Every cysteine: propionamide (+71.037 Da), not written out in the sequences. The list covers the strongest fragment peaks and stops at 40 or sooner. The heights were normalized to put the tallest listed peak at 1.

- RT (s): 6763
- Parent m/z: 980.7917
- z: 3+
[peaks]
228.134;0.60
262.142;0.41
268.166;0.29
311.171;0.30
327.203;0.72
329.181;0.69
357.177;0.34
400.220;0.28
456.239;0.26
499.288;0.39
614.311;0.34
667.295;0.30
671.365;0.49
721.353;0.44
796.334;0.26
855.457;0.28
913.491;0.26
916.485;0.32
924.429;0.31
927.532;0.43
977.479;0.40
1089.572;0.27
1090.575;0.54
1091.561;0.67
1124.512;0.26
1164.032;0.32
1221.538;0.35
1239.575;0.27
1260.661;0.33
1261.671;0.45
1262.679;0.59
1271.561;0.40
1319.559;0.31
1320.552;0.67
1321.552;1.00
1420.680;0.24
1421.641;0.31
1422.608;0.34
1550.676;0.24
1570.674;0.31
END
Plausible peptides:
1. AKEAVDGALSWLEGNQM[Oxidation]AEKEEFEDK [fairly high]
Elemental formula: C126H194N32O47S | Calculated monoisotopic mass: 2939.3495 Da | Precursor mass error: +1.3 ppm | Bond coverage: 12 of 25 | Protein: Heat shock protein 70 (PANT1444_LOCUS8544, A0A7S0EID2) | Order not shown by the fragments: A1-E3, G7-L9, S10-E13, G14-Q16, A18-E19, E22-E24, D25-K26
Annotation: 329.18: b3+, 262.14: y2+, 1271.56: y10+, 499.29: b5+, 1221.54: y21++, 614.31: b6+, 357.18: internal DGAL, 1164.03: y20++, 1570.67: y13+, 924.43: y7+, 667.30: y5+, 311.17: b3-H2O+, 855.46: b9+, 400.22: b4+, 1124.51: y9+, 796.33: y6+

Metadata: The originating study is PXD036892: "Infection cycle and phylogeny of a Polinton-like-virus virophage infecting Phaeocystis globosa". Sample details: method: Q Exactive HF. Proteins were proteolysed with trypsin. Note that fragmentation was by HCD.